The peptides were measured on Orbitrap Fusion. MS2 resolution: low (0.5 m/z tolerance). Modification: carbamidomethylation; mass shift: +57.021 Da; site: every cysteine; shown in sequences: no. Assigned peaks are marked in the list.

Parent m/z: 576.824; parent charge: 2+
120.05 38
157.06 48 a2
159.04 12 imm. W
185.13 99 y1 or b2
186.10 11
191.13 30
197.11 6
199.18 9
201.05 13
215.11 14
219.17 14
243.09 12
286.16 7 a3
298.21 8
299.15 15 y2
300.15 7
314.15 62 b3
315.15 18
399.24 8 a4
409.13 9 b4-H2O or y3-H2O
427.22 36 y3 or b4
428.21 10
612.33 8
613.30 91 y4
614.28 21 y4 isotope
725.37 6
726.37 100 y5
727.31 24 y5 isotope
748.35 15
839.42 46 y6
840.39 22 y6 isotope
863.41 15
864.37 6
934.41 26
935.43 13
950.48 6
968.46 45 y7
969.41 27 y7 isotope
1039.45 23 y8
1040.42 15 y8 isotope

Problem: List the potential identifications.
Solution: LAEIIWQNR[+10.0083]
Estimated probability: 99%

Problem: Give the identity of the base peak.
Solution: m/z 726.37 = y5; the last 5 residues (IWQNR), charge 1+.

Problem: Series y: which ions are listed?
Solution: y2, y4, y5, y6, y7 and y8.